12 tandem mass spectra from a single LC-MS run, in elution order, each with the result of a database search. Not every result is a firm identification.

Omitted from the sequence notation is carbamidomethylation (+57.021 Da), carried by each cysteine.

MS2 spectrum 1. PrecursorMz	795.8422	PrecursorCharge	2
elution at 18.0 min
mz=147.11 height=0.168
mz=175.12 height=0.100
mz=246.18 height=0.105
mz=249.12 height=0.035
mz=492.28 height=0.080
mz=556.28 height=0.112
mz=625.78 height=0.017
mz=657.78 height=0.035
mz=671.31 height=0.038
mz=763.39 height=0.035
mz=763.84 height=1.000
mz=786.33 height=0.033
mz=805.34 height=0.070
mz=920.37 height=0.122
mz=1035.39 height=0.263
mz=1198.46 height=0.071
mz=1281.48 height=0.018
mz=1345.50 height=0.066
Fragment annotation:
y1: 147.11
y2: 246.18
y4: 556.28
y5: 671.31
y6: 786.33
y11++: 657.78
b7: 805.34
b8: 920.37
b9: 1035.39
b10: 1198.46
b11: 1345.50
y4-CH4SO: 492.28
a2: 249.12
parent-CH4SO++: 763.84
Ranking:
1. FEGEARDN[+0.9840]DYM[+15.9949]VK	99%
Precursor error: +1.9 ppm | Backbone bonds with an ion: 7 of 12 | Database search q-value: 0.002 | Residues whose order the peaks leave open: F1-E2, G3-D7

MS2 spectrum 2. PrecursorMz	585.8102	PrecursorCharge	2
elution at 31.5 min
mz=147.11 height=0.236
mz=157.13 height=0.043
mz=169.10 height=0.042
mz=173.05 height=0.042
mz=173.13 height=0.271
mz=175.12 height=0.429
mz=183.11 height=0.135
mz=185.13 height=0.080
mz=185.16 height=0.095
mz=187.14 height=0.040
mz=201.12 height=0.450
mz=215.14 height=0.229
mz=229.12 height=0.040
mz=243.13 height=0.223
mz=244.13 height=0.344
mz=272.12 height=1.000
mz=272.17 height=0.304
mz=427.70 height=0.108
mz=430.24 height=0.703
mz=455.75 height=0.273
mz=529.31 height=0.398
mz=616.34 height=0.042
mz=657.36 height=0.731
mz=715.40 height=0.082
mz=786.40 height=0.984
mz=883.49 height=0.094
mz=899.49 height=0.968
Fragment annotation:
y1: 175.12
y2: 272.17
y4: 430.24
y5: 529.31
y6: 657.36
y7: 786.40
y8: 899.49
b2: 173.05
b3: 272.12
a3: 244.13
internal LQ[+0.9840]-CO: 215.14
internal LQ[+0.9840]: 243.13
Ranking:
1. DGVLQ[+0.9840]QVGTPR	99%
Precursor error: +1.5 ppm | Backbone bonds with an ion: 8 of 10 | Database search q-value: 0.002 | Residues whose order the peaks leave open: D1-G2, G8-T9

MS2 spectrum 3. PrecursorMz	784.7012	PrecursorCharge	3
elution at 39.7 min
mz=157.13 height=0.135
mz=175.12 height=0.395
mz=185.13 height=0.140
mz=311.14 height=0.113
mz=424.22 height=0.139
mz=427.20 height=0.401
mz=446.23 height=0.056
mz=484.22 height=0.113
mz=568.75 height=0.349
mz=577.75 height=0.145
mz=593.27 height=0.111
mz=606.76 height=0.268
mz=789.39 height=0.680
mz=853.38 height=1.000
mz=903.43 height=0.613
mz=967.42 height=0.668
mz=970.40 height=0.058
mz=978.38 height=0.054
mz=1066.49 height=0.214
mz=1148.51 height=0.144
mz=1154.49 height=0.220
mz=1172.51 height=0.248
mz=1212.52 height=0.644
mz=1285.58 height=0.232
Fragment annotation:
y1: 175.12
y4: 446.23
y5: 593.27
y7: 853.38
y7++: 427.20
y8: 967.42
y8++: 484.22
y9: 1066.49
b7: 970.40
b9: 1172.51
b10: 1285.58
y7-CH4SO: 789.39
y8-CH4SO: 903.43
b9-H2O: 1154.49
b9-H2O++: 577.75
Ranking:
1. KYEQEYETTLVNPYM[+15.9949]AAER at M+1	90%
Backbone bonds with an ion: 8 of 18 | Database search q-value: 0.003 | Residues whose order the peaks leave open: K1-E7, P13-Y14, A16-E18

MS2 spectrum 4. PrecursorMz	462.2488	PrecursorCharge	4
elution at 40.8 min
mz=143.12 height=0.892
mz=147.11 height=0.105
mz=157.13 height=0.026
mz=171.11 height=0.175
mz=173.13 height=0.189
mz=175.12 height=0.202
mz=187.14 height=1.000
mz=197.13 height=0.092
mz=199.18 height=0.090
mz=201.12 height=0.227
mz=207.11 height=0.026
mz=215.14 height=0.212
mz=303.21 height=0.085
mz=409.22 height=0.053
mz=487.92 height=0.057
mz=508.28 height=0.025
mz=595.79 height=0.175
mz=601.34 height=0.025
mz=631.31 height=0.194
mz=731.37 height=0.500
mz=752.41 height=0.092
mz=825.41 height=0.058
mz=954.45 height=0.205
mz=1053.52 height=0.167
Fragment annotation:
y1: 175.12
y2: 303.21
y6: 825.41
y7: 954.45
y8: 1053.52
y9++: 595.79
y10++: 631.31
y12++: 731.37
y12+++: 487.92
b2: 171.11
a2: 143.12
internal IS-CO: 173.13
internal IT-CO: 187.14
internal IT-H2O: 197.13
internal IS: 201.12
internal IT: 215.14
internal SIAH: 409.22
Ranking:
1. GITISIAHVEYQ[+0.9840]TEKR	90%
Precursor error: +1.6 ppm | Backbone bonds with an ion: 9 of 15 | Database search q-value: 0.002 | Residues whose order the peaks leave open: G1-I2, T3-I4, S5-I6, Y11-E14

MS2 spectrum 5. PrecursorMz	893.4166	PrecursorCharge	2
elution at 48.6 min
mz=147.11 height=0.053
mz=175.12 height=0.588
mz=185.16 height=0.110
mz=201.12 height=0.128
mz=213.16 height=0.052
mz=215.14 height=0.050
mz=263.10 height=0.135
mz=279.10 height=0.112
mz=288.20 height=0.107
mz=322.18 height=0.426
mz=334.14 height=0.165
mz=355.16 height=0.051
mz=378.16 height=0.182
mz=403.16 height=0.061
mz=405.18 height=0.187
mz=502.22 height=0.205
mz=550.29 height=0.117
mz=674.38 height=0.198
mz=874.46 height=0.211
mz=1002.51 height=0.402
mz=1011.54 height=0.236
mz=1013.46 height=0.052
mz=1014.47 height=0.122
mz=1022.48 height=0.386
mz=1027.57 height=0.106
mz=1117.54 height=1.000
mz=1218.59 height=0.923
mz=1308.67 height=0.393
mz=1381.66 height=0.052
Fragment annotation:
y1: 175.12
y2: 288.20
y6: 674.38
y8: 874.46
y10: 1002.51
y11: 1117.54
y12: 1218.59
y13: 1381.66
b4: 405.18
internal IS: 201.12
internal FD: 263.10
internal DY: 279.10
internal AFD: 334.14
Ranking:
1. AAFDYTDGAAEGEISLR	99%
Precursor error: -1.7 ppm | Backbone bonds with an ion: 8 of 16 | Residues whose order the peaks leave open: A1-D4, G8-A9, A10-E11, G12-S15

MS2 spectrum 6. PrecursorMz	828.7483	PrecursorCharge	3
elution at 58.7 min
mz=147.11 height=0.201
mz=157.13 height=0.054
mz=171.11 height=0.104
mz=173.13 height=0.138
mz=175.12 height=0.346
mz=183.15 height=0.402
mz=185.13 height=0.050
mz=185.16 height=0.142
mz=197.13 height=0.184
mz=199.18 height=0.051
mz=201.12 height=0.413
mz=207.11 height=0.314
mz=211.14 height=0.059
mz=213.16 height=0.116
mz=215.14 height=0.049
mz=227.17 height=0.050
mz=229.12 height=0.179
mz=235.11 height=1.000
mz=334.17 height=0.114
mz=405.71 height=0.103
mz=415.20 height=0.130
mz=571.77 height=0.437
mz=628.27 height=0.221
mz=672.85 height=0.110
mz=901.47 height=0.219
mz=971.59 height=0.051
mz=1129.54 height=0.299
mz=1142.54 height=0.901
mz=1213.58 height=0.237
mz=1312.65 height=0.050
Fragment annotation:
y1: 147.11
y10: 1142.54
y10++: 571.77
y11: 1213.58
y12: 1312.65
b2: 235.11
b3: 334.17
a2: 207.11
internal AV: 171.11
internal PI-CO: 183.15
internal IV-CO: 185.16
internal VP: 197.13
internal PI: 211.14
internal IV: 213.16
internal PIEQC: 628.27
Ranking:
1. YAVPIEQCPIVAPEFEDAHGIK at M+1	90%
Backbone bonds with an ion: 6 of 21 | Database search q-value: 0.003 | Residues whose order the peaks leave open: Y1-A2, P4-I10, P13-I21

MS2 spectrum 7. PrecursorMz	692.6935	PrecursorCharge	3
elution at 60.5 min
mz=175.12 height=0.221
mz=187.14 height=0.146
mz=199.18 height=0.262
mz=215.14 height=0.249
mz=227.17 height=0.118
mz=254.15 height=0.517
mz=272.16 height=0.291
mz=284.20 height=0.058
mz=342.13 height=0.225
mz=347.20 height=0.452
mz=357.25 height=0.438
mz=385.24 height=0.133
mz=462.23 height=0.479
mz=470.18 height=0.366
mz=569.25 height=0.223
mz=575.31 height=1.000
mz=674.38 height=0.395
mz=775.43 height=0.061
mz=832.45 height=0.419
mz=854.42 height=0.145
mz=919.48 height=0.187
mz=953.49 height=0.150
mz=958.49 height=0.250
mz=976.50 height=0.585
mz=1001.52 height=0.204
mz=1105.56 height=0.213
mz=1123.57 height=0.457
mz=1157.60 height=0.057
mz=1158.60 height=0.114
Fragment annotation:
y1: 175.12
y3: 347.20
y4: 462.23
y5: 575.31
y6: 674.38
y7: 775.43
y8: 832.45
y9: 919.48
y10: 976.50
y11: 1123.57
b2: 215.14
b3: 272.16
b4: 385.24
b8: 854.42
b9: 953.49
y10-H2O: 958.49
y11-H2O: 1105.56
b3-H2O: 254.15
a2: 187.14
a4: 357.25
internal PEN[+0.9840]: 342.13
internal PEN[+0.9840]Q: 470.18
internal PEN[+0.9840]QV: 569.25
Ranking:
1. ITGLPEN[+0.9840]QVFGSGTVLDTAR	55%
2. ITGLPENQ[+0.9840]VFGSGTVLDTAR	40%
Too few site-determining ions to place the modification firmly.

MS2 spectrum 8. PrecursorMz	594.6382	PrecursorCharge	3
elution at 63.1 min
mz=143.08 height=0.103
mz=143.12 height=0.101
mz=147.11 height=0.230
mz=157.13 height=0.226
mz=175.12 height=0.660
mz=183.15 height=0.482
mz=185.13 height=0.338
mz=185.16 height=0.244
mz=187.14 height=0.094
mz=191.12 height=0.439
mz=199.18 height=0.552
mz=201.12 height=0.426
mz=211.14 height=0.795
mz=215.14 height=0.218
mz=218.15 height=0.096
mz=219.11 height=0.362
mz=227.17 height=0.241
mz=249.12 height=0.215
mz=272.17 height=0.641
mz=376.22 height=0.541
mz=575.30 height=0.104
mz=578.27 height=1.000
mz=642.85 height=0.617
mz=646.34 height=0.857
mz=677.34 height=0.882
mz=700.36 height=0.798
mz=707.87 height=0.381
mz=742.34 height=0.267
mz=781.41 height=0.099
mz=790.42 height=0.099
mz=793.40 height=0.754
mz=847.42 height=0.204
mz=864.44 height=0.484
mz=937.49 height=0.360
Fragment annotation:
y1: 147.11
y2: 218.15
y5: 575.30
y6: 646.34
y7: 793.40
y8: 864.44
b8: 700.36
b9: 847.42
y2-NH3: 201.12
Ranking:
1. DKVAGASAFAAFAQ[+0.9840]EVAK	85%
Precursor error: -3.8 ppm | Backbone bonds with an ion: 8 of 17 | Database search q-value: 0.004 | Residues whose order the peaks leave open: D1-A8, Q14-V16

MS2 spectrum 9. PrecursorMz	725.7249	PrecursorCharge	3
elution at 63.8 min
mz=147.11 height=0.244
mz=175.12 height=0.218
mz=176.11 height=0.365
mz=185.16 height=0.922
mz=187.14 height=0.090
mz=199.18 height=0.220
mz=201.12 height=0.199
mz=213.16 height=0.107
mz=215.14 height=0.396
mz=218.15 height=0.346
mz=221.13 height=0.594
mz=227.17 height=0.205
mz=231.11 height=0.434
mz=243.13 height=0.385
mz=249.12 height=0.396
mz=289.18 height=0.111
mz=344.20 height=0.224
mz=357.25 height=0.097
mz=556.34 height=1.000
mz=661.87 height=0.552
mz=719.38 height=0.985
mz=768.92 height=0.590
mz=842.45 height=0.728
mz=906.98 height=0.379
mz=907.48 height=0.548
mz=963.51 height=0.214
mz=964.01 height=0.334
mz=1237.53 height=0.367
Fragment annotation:
y1: 147.11
y2: 218.15
y3: 289.18
y6: 556.34
y13++: 661.87
y14++: 719.38
y15++: 768.92
y16++: 842.45
y17++: 906.98
y18++: 963.51
b2: 249.12
y2-NH3: 201.12
b2-H2O: 231.11
b3-H2O: 344.20
a2: 221.13
internal VL-CO: 185.16
internal TL-CO: 187.14
internal VL: 213.16
internal TL: 215.14
internal LE: 243.13
y17++ isotope: 907.48
y18++ isotope: 964.01
Ranking:
1. FTLEFVDGVLRPEDPAVAAK at M+1	99%
Backbone bonds with an ion: 10 of 19 | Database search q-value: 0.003 | Residues whose order the peaks leave open: F1-T2, G8-D14, P15-V17

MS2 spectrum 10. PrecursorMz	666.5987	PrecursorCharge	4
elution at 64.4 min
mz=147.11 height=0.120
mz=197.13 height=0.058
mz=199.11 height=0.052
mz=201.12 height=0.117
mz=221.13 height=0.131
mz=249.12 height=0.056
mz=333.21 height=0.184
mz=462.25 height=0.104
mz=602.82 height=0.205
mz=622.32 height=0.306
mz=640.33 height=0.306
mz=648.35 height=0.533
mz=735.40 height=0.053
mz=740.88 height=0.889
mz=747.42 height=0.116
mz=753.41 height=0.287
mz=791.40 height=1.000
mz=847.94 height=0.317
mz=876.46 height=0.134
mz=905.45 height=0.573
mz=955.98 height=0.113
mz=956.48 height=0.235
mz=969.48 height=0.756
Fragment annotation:
y1: 147.11
y3: 333.21
y4: 462.25
y6: 648.35
y7: 747.42
y8: 876.46
y11++: 602.82
y13++: 740.88
y14++: 791.40
y15++: 847.94
y16++: 905.45
y17++: 955.98
b2: 197.13
b7: 640.33
b8: 753.41
b10: 969.48
b7-H2O: 622.32
b8-H2O: 735.40
internal PT: 199.11
internal SL: 201.12
internal TF-CO: 221.13
internal TF: 249.12
y17++ isotope: 956.48
Ranking:
1. VPTPTGSLTDLTFQ[+0.9840]AEKEVSVESVK	95%
Precursor error: +2.5 ppm | Backbone bonds with an ion: 14 of 24 | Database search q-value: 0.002 | Residues whose order the peaks leave open: V1-P2, T3-S7, F13-Q14, A15-K17, S20-V21, S23-V24

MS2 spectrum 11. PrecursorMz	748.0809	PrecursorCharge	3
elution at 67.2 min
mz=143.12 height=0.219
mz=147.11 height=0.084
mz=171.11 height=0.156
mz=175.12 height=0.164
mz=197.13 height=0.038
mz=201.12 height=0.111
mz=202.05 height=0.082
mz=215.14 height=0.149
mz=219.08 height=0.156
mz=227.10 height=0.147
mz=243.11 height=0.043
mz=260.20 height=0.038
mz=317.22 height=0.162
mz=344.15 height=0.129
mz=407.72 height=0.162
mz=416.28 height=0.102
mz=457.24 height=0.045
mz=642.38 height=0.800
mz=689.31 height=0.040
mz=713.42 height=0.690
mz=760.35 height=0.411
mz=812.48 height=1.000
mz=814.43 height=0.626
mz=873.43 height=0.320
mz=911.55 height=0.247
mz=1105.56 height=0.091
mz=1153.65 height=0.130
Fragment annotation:
y1: 147.11
y2: 260.20
y3: 317.22
y4: 416.28
y6: 642.38
y7: 713.42
y8: 812.48
y9: 911.55
y12: 1153.65
b2: 219.08
b6: 689.31
b7: 760.35
b8: 873.43
internal VA-CO: 143.12
internal VA: 171.11
internal LT-H2O: 197.13
internal LT: 215.14
internal PE: 227.10
internal GGQ: 243.11
internal TGGQ: 344.15
Ranking:
1. AM[+15.9949]LEDIAILTGGQVVAPEVGLK at M+2	99%
Backbone bonds with an ion: 13 of 21 | Residues whose order the peaks leave open: A1-M2, L3-I6, L9-T10, G11-Q13, P17-E18

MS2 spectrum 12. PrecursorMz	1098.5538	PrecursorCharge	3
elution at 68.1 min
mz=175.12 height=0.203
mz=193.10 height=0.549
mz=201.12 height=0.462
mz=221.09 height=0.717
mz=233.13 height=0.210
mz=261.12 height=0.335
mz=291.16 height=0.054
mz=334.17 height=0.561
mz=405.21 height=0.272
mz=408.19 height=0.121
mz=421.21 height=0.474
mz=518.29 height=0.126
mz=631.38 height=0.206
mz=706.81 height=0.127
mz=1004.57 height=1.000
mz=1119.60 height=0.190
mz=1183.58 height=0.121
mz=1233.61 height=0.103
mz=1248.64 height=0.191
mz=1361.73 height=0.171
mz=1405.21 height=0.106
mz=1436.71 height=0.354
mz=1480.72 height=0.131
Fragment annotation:
y3: 291.16
y4: 405.21
y5: 518.29
y6: 631.38
y9: 1004.57
y10: 1119.60
y11: 1248.64
y12: 1361.73
y21++: 1183.58
y25++: 1436.71
b2: 221.09
b3: 334.17
b4: 421.21
a2: 193.10
internal LS: 201.12
internal PY-CO: 233.13
internal PY: 261.12
internal PYF: 408.19
Ranking:
1. GYLSPYFVTDADRM[+15.9949]EAVLEDPYILINSGK at M+1	90%
Backbone bonds with an ion: 12 of 28 | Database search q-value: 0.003 | Residues whose order the peaks leave open: G1-Y2, P5-V8, T9-V17, P21-I23, S27-K29

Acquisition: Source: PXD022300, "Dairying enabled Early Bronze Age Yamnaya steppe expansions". Ancient dental calculus from individuals of the western Eurasian steppe, from the Eneolithic to the Late Bronze Age, was analysed by shotgun palaeoproteomics. The aim was to detect dietary milk proteins and their animal source, and to test whether dairying began at the start of the Early Bronze Age. Each run is one individual's calculus extract. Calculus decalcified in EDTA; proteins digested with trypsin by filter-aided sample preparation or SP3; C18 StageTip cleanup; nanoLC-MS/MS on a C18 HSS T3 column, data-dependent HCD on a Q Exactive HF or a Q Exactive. The sample: organism: Homo sapiens; material: dental calculus (ancient). Protease: trypsin. The experiment used Q Exactive HF as its mass spectrometer.